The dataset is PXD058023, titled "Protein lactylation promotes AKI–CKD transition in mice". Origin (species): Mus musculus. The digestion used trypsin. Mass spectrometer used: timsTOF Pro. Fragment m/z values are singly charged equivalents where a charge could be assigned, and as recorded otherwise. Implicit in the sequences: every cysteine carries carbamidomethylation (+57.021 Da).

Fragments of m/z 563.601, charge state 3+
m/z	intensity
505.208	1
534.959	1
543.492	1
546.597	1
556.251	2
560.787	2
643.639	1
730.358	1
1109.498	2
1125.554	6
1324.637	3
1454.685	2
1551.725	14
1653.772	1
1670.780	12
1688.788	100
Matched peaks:
y6 730.358
y11 1454.685
y12 +P 1551.725
parent 1688.788
ID: HPMSEYK(hib)SHFSPR (0.35)
Observed mass: 1687.781 Da